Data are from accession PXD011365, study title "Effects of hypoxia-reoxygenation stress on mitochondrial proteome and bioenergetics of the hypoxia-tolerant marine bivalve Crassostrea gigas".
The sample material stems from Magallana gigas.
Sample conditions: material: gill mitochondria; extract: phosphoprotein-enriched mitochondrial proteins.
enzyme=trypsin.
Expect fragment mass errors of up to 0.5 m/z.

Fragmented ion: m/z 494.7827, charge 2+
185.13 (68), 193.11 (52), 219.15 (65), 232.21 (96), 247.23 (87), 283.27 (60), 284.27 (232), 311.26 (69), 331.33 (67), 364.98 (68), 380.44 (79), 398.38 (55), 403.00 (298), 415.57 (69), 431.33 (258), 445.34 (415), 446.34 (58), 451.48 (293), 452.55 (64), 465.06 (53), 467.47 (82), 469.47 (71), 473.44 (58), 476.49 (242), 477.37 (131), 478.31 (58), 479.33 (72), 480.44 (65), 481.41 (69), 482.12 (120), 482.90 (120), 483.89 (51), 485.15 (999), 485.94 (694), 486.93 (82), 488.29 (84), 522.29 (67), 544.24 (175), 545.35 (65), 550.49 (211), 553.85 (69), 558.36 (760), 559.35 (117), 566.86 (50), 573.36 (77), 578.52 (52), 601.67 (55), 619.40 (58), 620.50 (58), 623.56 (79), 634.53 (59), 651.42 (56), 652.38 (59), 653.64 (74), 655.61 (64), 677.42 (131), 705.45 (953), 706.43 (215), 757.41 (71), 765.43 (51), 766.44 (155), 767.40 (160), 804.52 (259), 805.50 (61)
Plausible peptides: {"SPVFINVGR": "99%"}
Molecular formula: C45H73N13O12
Error: +0.7 ppm
Explained intensity: 46%
Measured neutral mass: 987.551 Da
Residues the ladder does not order: G8-R9
Matched peaks:
b2	185.13
y2	232.21
b3	284.27
y3	331.33
y7 2+	403.00
b4	431.33
y4	445.34
y4 13C	446.34
y8 2+	451.48
b5	544.24
b5 13C	545.35
y5	558.36
y5 13C	559.35
y6	705.45
y6 13C	706.43
b7	757.41
y7	804.52
y7 13C	805.50